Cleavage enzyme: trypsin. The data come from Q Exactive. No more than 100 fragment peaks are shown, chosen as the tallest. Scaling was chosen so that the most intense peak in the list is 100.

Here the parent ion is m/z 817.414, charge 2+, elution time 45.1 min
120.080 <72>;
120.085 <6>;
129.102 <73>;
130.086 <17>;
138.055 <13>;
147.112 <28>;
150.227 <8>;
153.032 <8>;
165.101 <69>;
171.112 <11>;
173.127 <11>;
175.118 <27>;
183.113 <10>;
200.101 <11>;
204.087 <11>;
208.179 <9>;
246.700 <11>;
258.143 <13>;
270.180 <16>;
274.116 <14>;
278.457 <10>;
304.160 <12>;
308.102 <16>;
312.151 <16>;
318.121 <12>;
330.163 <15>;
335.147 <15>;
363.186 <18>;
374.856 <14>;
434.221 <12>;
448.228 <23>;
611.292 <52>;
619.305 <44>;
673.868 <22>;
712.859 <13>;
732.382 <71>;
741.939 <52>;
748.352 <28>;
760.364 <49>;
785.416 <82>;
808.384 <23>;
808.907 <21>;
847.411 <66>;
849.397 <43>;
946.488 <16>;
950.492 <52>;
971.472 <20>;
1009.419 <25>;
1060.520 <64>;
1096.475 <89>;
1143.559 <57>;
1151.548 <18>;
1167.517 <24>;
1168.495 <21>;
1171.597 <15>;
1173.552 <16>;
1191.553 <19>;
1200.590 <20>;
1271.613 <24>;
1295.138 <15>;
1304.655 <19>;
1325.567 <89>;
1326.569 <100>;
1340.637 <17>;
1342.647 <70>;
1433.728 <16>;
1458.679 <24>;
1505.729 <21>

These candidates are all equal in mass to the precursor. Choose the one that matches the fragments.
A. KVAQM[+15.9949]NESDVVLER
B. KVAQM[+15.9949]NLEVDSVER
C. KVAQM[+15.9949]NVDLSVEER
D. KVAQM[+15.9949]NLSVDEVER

C = KVAQM[+15.9949]NVDLSVEER. Matched b and y ions per candidate: 5 for A, 5 for B, 8 for C and 5 for D.

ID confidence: firm
Annotated peaks: 175.118 y1, 304.160 y2, 619.305 y5, 732.382 y6, 785.416 prec-64^2+, 808.907 prec-17^2+, 847.411 y7, 946.488 y8, 1060.520 y9, 1143.559 y10-64, 1271.613 y11-64, 1342.647 y12-64, 1505.729 y13